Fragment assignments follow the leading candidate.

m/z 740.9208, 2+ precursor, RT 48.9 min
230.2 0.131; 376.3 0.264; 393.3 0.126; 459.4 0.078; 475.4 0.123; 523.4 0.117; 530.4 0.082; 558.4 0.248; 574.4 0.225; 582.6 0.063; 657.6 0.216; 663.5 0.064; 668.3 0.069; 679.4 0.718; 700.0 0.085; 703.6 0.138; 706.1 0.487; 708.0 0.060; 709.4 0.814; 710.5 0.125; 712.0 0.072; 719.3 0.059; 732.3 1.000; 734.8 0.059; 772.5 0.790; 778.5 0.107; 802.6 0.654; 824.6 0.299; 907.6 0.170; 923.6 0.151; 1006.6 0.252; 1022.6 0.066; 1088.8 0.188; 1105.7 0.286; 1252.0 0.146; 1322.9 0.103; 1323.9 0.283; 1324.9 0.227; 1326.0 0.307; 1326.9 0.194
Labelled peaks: {"376.3": "y(1)+ +K[TMT6plex]", "475.4": "y(2)+ +V", "574.4": "y(3)+ +V", "703.6": "y(4)+ +E", "802.6": "y(5)+ +V", "459.4": "y(6)++ +D", "1088.8": "y(8)+ +NG", "393.3": "b(1)+ +[TMT6plex]-Y", "679.4": "b(4)+ +NGD", "778.5": "b(5)+ +V", "907.6": "b(6)+ +E", "1006.6": "b(7)+ +V", "1105.7": "b(8)+ +V", "732.3": "precursor-H2O++"}
Call: [TMT6plex]-YNGDVEVVK[TMT6plex], confident, 99%
Mods: a TMT 6/10/11-plex tag on the N-terminus and a TMT 6/10/11-plex tag on K9
Precursor error: -4.6 ppm
Explained intensity: 45%
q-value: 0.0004
Organism: Mus musculus
Observed mass: 1479.827 Da

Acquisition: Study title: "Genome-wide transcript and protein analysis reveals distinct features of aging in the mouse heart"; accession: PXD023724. Material from Mus musculus was analysed. Cross-sectional aging study of hearts from genetically diverse Diversity Outbred mice at 6, 12 and 18 months of age, combining transcriptome and TMT proteome data to find age-related changes and genetic loci modulating them. Ten mice of mixed age and sex were labelled per TMT 10-plex batch, and each batch was fractionated. Recorded for this sample: strain: Diversity Outbred; material: heart; mixed in run: 10 mice of ages 6, 12 and 18 months, both sexes. The protein sample was treated with trypsin for digestion. Acquired on Orbitrap Fusion with CID. MS2 resolution: low (0.5 m/z tolerance).